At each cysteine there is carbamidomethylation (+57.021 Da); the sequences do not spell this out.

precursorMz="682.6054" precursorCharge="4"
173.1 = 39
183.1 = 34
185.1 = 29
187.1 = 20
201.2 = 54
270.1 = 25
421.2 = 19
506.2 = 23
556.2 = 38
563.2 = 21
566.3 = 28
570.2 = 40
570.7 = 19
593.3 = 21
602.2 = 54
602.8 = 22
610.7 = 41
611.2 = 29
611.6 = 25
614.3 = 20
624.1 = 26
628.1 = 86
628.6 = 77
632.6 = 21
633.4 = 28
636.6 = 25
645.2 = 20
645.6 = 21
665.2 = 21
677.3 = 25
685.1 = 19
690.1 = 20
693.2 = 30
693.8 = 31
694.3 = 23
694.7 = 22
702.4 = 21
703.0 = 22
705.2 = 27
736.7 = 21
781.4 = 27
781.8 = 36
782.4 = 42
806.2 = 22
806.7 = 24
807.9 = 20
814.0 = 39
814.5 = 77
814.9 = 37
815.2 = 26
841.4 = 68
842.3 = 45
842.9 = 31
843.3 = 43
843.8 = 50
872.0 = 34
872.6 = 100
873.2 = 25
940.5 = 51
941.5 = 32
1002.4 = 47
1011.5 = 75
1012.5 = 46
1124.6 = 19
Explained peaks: 173.1 a2+; 183.1 b2-H2O+; 187.1 y2-NH3+; 201.2 b2+; 270.1 b3-H2O+; 421.2 y7++ or y4-NH3+; 506.2 y9++; 566.3 y5+; 628.6 y16+++; 677.3 y6-NH3+; 702.4 b12++; 705.2 y18+++; 781.8 y20+++; 841.4 y7+; 842.3 y7+ iso1; 940.5 y8+; 941.5 y8+ iso1; 1011.5 y9+; 1012.5 y9+ iso1; 1124.6 y10+
Peptide matches: {"ISSPTETERCIESLIAVFQKYAGK": "high"}
Modified residues: only the fixed ones
Chemical formula: C120H195N31O39S
Monoisotopic mass: 2726.3949 Da
Error: -0.9 ppm
Matched intensity: 35%
Bonds covered: 10 of 23
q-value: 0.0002
From protein: Protein S100-A11 (S100A11, P31949)
Organism: Homo sapiens
Neutral mass: 2726.392 Da

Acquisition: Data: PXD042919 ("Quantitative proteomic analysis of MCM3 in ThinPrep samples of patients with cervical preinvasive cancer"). The biological material was derived from Homo sapiens. The sample: material: cervical cytology cells (ThinPrep liquid-based sample); method: Orbitrap Fusion Lumos, DDA. Peptides were produced with trypsin as the protease. Fragment masses are of low resolution, good to about 0.5 m/z.